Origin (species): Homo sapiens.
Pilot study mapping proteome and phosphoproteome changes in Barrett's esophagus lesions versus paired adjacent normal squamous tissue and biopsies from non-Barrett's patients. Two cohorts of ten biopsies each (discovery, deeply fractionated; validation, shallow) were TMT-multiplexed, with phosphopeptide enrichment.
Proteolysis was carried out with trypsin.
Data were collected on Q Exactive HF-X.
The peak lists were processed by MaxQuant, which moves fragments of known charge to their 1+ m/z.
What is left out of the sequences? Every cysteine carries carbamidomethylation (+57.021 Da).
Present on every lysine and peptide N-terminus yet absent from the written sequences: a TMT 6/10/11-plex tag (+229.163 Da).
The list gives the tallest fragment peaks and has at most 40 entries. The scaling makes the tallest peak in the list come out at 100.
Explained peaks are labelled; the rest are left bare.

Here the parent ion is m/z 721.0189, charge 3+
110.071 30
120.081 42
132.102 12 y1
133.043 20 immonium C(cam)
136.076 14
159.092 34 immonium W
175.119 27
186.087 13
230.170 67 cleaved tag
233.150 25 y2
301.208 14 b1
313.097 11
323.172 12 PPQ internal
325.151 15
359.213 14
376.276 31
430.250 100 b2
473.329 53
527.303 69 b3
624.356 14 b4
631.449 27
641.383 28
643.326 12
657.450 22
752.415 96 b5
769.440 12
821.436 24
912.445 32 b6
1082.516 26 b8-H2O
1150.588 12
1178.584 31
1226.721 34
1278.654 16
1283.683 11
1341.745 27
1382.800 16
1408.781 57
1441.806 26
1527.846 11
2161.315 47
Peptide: AEPPQCTSLAWSADGQTL (confidence 90%)
Mods: only the fixed ones; Formula: C90[13C]4H146N23[15N]O32S; Matched intensity: 44%; Source protein: Small ribosomal subunit protein RACK1 (RACK1, P63244); Location: 281-298; Precursor neutral mass: 2160.035 Da; Order not shown by the fragments: T7-Q16